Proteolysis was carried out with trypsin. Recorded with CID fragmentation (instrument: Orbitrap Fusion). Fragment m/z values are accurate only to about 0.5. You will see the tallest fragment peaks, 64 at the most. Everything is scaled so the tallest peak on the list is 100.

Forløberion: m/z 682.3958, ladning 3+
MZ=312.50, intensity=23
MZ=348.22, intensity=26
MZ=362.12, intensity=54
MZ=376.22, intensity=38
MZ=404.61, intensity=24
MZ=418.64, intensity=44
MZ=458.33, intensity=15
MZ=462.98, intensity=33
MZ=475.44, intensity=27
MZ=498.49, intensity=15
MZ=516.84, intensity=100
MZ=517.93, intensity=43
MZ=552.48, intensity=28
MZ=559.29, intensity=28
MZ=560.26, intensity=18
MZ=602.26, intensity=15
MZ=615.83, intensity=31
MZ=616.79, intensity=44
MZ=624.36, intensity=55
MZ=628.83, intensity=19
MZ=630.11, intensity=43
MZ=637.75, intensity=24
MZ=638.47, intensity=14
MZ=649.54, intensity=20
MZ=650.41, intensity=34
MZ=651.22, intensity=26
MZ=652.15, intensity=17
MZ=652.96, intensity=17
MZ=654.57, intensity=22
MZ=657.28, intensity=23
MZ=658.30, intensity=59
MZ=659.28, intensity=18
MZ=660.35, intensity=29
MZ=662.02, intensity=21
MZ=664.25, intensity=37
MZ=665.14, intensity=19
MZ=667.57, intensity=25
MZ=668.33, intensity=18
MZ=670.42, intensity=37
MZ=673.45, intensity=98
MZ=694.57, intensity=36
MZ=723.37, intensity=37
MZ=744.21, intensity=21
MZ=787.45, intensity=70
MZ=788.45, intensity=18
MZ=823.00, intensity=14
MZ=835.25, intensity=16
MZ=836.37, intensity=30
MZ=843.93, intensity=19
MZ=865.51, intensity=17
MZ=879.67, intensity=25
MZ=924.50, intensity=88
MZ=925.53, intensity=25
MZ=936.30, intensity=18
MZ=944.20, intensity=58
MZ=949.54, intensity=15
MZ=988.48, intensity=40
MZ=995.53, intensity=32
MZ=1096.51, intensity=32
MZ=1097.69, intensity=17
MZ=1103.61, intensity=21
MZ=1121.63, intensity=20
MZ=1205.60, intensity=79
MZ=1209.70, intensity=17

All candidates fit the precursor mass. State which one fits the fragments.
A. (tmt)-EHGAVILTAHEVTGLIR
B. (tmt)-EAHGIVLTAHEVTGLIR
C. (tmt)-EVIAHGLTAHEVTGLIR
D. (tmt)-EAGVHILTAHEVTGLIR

(tmt)-EHGAVILTAHEVTGLIR, labeled A.

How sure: very strong, 99%
Peak annotations: y4 458.33, y5 +T 559.29, y6 +V 658.30, y7 +E 787.45, y8 +H 924.50, y8 2+ 462.98, y9 +A 995.53, y10 +T 1096.51, y11 +L 1209.70, y12 2+ +I 662.02, y16 2+ 843.93, b5 723.37, b5 2+ 362.12, b6 +I 836.37, b6 2+ 418.64, b7 +L 949.54, b7 2+ 475.44, b9 +TA 1121.63, b10 2+ +H 630.11, b11 2+ +E 694.57, b12 2+ +V 744.21, b14 2+ +TG 823.00, b15 2+ +L 879.67, b16 2+ +I 936.30, b9-H2O 1103.61, b9-H2O 2+ 552.48, y9 2+ or y14 3+ 498.49, b4 or b16 3+ 624.36, y6 iso1 659.28, y7 iso1 788.45, y8 iso1 925.53, y10 iso1 1097.69